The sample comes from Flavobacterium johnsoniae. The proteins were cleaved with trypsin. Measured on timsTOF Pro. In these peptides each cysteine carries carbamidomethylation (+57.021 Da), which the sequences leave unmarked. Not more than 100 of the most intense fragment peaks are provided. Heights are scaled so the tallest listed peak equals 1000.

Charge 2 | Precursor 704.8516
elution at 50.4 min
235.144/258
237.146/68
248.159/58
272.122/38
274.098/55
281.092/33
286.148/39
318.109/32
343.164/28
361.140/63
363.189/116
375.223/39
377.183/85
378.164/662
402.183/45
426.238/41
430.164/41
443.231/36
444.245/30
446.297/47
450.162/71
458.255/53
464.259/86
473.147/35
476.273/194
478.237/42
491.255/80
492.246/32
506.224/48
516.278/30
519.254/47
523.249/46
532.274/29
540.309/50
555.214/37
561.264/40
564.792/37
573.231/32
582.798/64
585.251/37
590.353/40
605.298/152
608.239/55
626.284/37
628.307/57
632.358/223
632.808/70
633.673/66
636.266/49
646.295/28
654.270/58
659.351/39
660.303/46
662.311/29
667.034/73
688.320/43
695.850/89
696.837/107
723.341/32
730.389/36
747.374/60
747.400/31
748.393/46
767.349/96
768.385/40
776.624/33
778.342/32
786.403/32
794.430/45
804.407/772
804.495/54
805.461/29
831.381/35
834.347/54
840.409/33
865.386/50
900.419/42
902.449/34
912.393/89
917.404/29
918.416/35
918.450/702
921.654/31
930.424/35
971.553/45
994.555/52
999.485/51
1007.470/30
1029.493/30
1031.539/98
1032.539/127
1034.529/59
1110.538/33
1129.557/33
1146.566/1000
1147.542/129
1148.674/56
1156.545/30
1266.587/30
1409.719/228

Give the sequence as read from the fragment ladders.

The precursor sits at m/z 704.8516 with charge 2+, so the neutral mass is 1407.689 Da.

Reading the y ions from the C-terminus, with water plus a proton (19.018) as the start:
y2 248.159: +229.141 = perhaps K + T (order unknown)
y3 363.189: +115.030 = D
y4 476.273: +113.084 = L/I
y ion 632.358: +156.085 = perhaps R, or G + V (order unknown)
y ion 747.400: +115.042 = D
y ion 804.407: +57.007 = G
y ion 918.450: +114.043 = N
y ion 1031.539: +113.089 = L/I
y ion 1146.566: +115.027 = D
From the last y ion up to MH+: 262.13 = perhaps V + Y (order unknown)

Reading from the N-terminal end, the b series starts at a proton (1.007):
b ion 378.164: +377.157 = a gap (residues unknown)
b ion 491.255: +113.091 = L/I
b ion 605.298: +114.043 = N
b ion 662.311: +57.013 = G
b ion 834.347: +172.036 = perhaps D + G (order unknown)

Joining the ladders at b 834.347 and y 632.358: 57.00 = G
Joining the ladders at b 834.347 and y 476.273: 99.08 = V

That gives [gap 262.13]DLNGDGVLD[gap 229.141]; these steps do not settle the rest. Each L may be isoleucine.

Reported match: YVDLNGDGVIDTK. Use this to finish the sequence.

The gap of 262.13 is YV, calculated 262.132.
The gap of 229.141 is TK, calculated 229.143.
Total: 1407.688 Da calculated, 1407.689 Da from the precursor.

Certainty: 99%
Ions assigned: 248.16 is y2, 363.19 is y3, 476.27 is y4, 632.36 is y6, 747.40 is y7, 804.41 is y8, 918.45 is y9, 1031.54 is y10, 516.28 is y10²⁺, 1146.57 is y11, 378.16 is b3, 491.26 is b4, 605.30 is b5, 662.31 is b6, 834.35 is b8, 458.26 is y4-H2O, 786.40 is y8-H2O, 1129.56 is y11-NH3, 1029.49 is b10-NH3, 235.14 is a2, 695.85 is parent-H2O²⁺, 272.12 is DGV internal, 343.16 is DLN internal